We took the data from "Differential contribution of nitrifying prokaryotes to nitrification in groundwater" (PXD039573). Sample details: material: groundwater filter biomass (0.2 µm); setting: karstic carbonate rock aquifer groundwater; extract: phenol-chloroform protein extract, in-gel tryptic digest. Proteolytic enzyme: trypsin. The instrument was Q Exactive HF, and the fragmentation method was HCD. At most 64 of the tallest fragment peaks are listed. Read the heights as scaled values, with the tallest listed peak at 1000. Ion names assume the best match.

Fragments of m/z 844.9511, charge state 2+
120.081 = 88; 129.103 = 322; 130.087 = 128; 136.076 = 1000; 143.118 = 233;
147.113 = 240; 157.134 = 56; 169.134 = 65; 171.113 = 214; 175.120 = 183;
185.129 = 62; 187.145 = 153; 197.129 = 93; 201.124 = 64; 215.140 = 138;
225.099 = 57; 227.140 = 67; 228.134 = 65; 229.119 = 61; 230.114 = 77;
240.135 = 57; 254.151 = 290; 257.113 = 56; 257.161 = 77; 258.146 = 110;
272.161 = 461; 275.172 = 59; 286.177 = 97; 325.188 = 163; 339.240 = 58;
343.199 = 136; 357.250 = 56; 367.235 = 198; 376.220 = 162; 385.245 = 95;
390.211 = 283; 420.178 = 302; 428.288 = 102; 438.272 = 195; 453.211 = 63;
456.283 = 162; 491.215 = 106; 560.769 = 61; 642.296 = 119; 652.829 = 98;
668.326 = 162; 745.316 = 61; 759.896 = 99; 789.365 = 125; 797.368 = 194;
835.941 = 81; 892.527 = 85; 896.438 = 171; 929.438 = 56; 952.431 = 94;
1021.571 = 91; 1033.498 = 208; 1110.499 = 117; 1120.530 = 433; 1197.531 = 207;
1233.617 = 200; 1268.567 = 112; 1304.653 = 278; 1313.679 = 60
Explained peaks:
147.113 y1
275.172 y2
376.220 y3
668.326 y5
797.368 y6
896.438 y7
1033.498 y8
1120.530 y9
560.769 y9²⁺
1233.617 y10
1304.653 y11
652.829 y11²⁺
759.896 y13²⁺
171.113 b2
272.161 b3
385.245 b4
456.283 b5
892.527 b9
1021.571 b10
1313.679 b12
129.103 y1-H2O
130.087 y1-NH3
257.161 y2-H2O
258.146 y2-NH3
254.151 b3-H2O
367.235 b4-H2O
438.272 b5-H2O
143.118 a2
357.250 a4
428.288 a5
835.941 p-H2O²⁺
157.134 internal-IA-CO
185.129 internal-IA
187.145 internal-IT-CO
197.129 internal-IT-H2O
201.124 internal-IS
215.140 internal-IT
225.099 internal-SH
229.119 internal-VE
230.114 internal-TQ
286.177 internal-TIA
453.211 internal-SHVE
136.076 immonium Y
Assignment: GITIAISHVEYETQK (prob. 99%)
Modified residues: none; Elemental formula: C75H121N19O25; Intensity explained: 74%; Backbone bonds with an ion: 12 of 14; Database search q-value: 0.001